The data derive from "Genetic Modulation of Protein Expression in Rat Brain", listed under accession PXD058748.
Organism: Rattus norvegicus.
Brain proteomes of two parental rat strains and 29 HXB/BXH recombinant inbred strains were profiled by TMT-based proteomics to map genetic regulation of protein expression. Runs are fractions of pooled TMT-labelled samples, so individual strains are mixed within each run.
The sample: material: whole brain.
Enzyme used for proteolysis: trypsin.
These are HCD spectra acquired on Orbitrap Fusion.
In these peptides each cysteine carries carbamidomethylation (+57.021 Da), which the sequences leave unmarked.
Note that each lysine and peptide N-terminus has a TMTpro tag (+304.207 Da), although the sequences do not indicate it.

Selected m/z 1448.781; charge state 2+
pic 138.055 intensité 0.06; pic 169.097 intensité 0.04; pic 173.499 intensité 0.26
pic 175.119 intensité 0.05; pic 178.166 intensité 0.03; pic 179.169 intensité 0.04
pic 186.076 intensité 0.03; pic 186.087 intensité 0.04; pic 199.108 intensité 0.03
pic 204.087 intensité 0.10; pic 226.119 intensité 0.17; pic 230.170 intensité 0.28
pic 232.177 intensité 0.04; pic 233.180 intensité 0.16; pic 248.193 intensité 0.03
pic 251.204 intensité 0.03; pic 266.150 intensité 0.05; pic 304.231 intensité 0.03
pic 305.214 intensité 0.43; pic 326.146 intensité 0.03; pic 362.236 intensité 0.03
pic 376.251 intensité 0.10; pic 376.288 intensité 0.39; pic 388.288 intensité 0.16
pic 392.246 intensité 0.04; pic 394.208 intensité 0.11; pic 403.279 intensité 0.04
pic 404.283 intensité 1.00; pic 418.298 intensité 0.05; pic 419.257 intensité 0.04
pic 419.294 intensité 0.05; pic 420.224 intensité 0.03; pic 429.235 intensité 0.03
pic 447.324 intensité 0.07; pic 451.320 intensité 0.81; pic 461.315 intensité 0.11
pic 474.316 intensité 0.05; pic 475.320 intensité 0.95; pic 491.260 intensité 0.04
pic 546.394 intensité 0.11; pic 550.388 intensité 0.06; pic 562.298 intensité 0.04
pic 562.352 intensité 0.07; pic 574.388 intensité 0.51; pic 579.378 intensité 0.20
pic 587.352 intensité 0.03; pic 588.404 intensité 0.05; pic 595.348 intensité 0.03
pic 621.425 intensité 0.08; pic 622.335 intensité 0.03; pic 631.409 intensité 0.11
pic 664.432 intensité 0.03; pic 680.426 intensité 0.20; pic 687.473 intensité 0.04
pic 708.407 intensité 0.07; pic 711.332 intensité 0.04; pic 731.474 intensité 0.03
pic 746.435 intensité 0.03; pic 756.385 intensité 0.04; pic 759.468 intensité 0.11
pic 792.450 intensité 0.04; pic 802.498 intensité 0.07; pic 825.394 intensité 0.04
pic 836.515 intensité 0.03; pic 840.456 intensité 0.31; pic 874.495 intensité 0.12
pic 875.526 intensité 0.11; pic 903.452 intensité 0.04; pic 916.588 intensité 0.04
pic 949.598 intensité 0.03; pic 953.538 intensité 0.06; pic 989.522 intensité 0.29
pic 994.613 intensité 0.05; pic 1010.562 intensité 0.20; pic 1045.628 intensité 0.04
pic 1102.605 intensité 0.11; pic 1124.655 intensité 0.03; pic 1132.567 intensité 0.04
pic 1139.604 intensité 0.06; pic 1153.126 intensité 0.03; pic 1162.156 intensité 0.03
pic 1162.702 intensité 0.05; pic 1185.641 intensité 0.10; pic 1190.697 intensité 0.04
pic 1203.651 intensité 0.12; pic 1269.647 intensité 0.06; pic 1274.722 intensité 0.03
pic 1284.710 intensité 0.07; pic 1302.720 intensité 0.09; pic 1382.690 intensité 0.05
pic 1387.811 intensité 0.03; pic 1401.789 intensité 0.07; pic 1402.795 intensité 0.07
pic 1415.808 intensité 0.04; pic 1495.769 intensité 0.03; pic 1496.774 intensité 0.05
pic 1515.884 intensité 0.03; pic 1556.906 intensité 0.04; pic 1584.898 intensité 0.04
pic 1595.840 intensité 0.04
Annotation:
y1 +K: 451.320
y2 +Q: 579.378
y3 +T: 680.426
y4 +C: 840.456
y5 +I: 953.538
y6 +G: 1010.562
y7 +E: 1139.604
y9 +NE: 1382.690
y10 +L: 1495.769
b1 +V: 404.283
b2 +A: 475.320
b3 +V: 574.388
b4 +G: 631.409
b5 +Q: 759.468
b6 +D: 874.495
b7 +D: 989.522
b8 +L: 1102.605
b9 +T: 1203.651
b10 +V: 1302.720
b11 +V: 1401.789
y2-17: 562.352
b9-18: 1185.641
b10-18: 1284.710
a1: 376.288
a2: 447.324
a3: 546.394
a5: 731.474
a10: 1274.722
GQ internal: 186.087
DLTV internal: 429.235
intact tag: 305.214
b11 iso1: 1402.795
y10 iso1: 1496.774
Candidate: VAVGQDDLTVVLNEEGICTQK
Chance of being right: 99%
Runners-up: -
Calculated monoisotopic mass: 2895.5509 Da
Matched intensity: 64%
Cleavages seen: 19 of 20
Measured neutral mass: 2895.547 Da
Stretches of unproven order: N13-E14